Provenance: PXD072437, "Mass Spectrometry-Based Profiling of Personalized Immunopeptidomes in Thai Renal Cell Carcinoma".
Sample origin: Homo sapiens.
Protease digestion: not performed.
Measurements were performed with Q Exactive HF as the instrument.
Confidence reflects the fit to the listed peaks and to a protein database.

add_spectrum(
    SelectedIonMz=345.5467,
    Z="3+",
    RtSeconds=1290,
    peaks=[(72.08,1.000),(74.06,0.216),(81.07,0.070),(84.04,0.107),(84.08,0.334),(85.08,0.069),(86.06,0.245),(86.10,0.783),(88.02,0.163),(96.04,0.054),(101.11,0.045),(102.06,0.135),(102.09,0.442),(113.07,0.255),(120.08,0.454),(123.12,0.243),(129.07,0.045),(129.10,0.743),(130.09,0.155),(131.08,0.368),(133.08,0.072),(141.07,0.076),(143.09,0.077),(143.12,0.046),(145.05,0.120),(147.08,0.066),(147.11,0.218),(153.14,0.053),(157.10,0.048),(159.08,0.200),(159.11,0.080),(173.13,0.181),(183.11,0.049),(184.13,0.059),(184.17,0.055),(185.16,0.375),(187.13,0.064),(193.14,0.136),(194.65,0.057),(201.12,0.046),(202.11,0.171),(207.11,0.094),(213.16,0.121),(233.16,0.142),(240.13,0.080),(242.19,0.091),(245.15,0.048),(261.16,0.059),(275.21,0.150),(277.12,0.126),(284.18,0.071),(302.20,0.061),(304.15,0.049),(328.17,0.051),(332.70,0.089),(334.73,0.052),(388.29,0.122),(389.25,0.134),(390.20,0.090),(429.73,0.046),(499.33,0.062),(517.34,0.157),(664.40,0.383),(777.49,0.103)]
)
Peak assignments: y1 147.11, y1 2+ 74.06, y2 275.21, y3 388.29, y3 2+ 194.65, y4 517.34, y5 664.40, y5 2+ 332.70, y6 777.49, y6 2+ 389.25, b2 159.08, y1-H2O 129.10, y1-NH3 130.09, y4-H2O 499.33, b2-H2O 141.07, b3-H2O 240.13, a2 131.08, int(TV-CO) 173.13, int(TV-H2O) 183.11, int(VL-CO) 185.16, int(TV) 201.12, int(VL) 213.16, int(LF-CO) 233.16, int(IK) 242.19, int(LF) 261.16, int(FE) 277.12, int(LFE) 390.20, imm. V 72.08, imm. E-H2O 84.04, imm. K-NH3 84.08, imm. L/I 86.10, imm. K 101.11, imm. E 102.06, imm. F 120.08
Hits:
1. GTVLFEIKK | confident, 99%
Mods: none | Precursor mass error: +1.1 ppm | Intensity explained: 71% | Backbone bonds with an ion: 7 of 8 | Organism: Homo sapiens | Measured neutral mass: 1033.618 Da